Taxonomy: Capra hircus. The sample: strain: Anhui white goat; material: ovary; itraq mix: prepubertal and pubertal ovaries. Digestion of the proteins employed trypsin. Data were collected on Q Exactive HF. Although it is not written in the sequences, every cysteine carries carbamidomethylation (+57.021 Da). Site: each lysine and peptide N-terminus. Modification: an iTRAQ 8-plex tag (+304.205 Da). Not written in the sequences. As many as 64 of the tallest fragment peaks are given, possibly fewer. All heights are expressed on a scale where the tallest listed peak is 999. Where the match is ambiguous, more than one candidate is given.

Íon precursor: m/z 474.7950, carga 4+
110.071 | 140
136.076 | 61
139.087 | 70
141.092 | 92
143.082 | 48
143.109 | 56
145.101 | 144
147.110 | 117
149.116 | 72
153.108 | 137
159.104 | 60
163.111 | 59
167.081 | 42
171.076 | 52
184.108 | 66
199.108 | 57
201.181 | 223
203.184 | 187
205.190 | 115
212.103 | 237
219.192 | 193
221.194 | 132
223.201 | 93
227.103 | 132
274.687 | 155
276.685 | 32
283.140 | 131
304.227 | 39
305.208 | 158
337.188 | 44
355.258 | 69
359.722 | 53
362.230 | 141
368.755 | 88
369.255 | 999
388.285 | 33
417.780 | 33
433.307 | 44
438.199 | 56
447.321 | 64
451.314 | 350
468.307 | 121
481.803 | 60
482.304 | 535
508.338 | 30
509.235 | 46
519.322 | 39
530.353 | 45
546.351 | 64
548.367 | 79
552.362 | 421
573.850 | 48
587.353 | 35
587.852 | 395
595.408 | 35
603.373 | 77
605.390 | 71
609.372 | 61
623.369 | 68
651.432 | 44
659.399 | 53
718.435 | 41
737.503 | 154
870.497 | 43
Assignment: KPEPNAVTK
Reliability: firm
PTMs: only the fixed ones | Molecular formula: C64[13C]21H146N21[15N]3O23 | Mass error: -5.2 ppm | Bonds covered: 7 of 8 | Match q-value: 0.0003 | Observed mass: 1895.151 Da | Residues the ladder does not order: P4-N5
Identified fragments:
276.685  y2 2+
283.140  internal PNA
305.208  cleaved tag
369.255  b1 2+
417.780  b2 2+
433.307  y1-H2O
451.314  y1
482.304  b3 2+
552.362  y2
587.852  b5 2+
623.369  b6 2+
651.432  y3
737.503  b1